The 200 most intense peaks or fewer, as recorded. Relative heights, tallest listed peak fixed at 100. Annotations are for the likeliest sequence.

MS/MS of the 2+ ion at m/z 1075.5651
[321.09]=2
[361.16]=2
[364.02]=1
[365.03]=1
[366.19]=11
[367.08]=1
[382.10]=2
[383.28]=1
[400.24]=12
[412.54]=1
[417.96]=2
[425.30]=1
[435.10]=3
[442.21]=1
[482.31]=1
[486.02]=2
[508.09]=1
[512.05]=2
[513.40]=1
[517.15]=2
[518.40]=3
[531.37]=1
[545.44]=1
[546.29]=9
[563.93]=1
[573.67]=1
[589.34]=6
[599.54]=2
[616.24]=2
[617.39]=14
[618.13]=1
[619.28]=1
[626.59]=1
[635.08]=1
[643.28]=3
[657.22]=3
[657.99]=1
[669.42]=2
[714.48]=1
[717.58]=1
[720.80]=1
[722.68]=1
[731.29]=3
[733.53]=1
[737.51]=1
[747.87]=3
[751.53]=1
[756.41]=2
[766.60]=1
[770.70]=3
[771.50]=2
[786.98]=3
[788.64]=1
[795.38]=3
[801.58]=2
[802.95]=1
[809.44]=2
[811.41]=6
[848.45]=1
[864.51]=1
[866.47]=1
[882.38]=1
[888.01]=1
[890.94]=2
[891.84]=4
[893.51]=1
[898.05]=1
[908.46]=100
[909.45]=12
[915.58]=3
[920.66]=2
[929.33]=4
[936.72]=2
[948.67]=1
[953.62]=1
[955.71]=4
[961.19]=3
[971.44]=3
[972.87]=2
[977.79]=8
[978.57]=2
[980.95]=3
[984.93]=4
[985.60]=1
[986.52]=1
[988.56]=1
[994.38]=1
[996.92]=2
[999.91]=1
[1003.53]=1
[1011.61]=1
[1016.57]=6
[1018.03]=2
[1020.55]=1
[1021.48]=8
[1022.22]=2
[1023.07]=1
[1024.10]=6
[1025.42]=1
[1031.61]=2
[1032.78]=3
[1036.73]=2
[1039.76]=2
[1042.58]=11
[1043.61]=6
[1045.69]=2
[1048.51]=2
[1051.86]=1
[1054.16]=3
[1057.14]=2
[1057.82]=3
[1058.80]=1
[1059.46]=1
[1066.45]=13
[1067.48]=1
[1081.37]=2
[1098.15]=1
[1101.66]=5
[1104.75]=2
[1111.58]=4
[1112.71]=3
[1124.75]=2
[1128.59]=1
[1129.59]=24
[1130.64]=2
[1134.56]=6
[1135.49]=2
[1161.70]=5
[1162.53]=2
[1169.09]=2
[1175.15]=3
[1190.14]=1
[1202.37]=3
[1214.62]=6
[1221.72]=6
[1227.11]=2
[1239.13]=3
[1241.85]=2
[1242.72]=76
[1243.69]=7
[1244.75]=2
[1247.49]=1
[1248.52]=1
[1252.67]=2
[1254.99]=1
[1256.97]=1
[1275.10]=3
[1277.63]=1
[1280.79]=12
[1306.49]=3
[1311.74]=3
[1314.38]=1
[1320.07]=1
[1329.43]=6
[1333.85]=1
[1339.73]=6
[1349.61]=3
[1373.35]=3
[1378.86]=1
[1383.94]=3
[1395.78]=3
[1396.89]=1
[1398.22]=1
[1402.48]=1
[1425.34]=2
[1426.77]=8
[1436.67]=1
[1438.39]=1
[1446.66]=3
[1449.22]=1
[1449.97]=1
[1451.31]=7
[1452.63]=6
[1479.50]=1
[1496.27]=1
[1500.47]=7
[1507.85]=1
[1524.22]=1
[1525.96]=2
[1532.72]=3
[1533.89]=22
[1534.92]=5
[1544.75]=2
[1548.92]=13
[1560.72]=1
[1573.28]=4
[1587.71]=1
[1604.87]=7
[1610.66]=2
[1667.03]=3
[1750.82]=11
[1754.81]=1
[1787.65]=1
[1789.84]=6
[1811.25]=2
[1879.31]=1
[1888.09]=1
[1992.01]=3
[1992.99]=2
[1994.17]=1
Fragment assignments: 361.16: b1 | 400.24: y3 or b2-H2O | 518.40: a3 | 546.29: b3 | 589.34: a4 | 617.39: b4 | 643.28: y5 | 811.41: y7 | 908.46: y8 | 909.45: y8 isotope | 929.33: b7 | 1016.57: b8 | 1021.48: y9 | 1066.45: precursor-H2O^2 | 1111.58: b9-H2O | 1112.71: b9-H2O isotope | 1129.59: b9 | 1130.64: b9 isotope | 1134.56: y10 | 1135.49: y10 isotope | 1221.72: y11 | 1242.72: b10 | 1243.69: b10 isotope | 1311.74: a11 | 1339.73: b11 | 1533.89: y14 | 1534.92: y14 isotope | 1604.87: y15 | 1750.82: b15 | 1789.84: y17
Candidate peptides:
  [TMT6plex]-MGQAPSQSLLPPAQDQPR (very strong, 99%)
Mods: a TMT 6/10/11-plex tag on the N-terminus; Precursor mass error: +0.2 ppm; Intensity explained: 51%; Protein: Serine/arginine repetitive matrix protein 2 (SRRM2, Q9UQ35); Neutral mass: 2149.116 Da; Stretches of unproven order: G2-Q3, P5-Q7, P12-A13, Q14-D15, Q16-R18

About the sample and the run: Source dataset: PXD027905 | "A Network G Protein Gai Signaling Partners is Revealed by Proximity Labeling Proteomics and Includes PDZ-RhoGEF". The sample is from Homo sapiens. Proteins were proteolysed with trypsin. For these measurements the instrument was Orbitrap Fusion and fragmentation was done by CID. The fragment scans are low resolution (about ±0.5 m/z).